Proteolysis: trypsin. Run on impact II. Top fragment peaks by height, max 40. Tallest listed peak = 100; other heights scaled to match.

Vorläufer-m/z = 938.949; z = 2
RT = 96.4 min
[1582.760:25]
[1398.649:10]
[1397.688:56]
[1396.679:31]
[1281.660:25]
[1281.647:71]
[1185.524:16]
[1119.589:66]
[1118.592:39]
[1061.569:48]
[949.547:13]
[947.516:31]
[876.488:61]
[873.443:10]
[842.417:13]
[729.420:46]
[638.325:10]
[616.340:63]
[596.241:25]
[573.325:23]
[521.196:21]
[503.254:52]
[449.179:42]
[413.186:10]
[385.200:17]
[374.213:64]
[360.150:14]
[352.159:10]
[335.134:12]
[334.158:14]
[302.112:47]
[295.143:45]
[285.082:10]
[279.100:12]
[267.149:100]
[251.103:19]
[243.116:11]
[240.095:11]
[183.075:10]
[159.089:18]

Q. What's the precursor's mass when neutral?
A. Neutral mass: 1875.883 Da; formula: (m/z − 1.00728) × 2.

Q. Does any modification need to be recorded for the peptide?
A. No, there is none to report.

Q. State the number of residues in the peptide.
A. It contains 15 residues.

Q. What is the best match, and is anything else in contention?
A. FFWDYGNAFLLEAQR, 99%

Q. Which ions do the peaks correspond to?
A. [(267.15, "a2"), (374.21, "y3"), (616.34, "y5"), (876.49, "y7"), (503.25, "y4"), (1061.57, "y9"), (302.11, "WD internal"), (729.42, "y6"), (295.14, "b2"), (449.18, "FWD internal"), (1118.59, "y10"), (947.52, "y8"), (1396.68, "y12"), (596.24, "b4"), (1582.76, "y13"), (1281.66, "y11"), (159.09, "imm(W)"), (335.13, "YGN internal")]

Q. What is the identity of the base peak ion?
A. The signal at m/z 267.149 corresponds to a2, namely the first 2 residues (FF), charge 1+, minus CO.